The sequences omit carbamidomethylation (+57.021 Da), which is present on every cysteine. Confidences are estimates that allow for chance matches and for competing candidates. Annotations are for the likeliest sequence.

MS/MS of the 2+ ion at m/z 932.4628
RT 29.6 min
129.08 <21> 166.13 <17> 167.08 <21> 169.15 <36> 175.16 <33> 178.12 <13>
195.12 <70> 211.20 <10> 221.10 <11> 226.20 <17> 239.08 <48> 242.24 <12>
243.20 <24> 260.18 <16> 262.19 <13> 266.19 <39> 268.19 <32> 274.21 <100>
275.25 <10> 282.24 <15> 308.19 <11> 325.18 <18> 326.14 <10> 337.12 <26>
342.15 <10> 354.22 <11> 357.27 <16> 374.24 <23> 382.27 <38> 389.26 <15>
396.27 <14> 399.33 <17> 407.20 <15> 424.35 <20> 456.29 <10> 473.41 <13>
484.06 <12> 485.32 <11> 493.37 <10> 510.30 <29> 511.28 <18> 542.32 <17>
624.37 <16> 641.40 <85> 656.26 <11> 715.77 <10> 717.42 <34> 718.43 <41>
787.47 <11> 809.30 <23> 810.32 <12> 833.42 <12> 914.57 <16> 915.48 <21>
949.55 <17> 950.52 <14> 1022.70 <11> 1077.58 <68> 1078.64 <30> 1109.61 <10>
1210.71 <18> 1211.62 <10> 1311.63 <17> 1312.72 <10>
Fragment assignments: nothing assigned
Proposed peptides: not identified

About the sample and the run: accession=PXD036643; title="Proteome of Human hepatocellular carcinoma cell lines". In terms of species, the sample is from Homo sapiens. Sample details: run type: fraction series; strain: HCCLM3; material: cultured cells; health: hepatocellular carcinoma; medium: DMEM with 10% fetal bovine serum; extract: whole-cell lysate tryptic peptides, high-pH reversed-phase fractionated; fraction: 3. The protein sample was treated with trypsin for digestion. Measured on Q Exactive HF (HCD). Expect fragment mass errors of up to 0.5 m/z.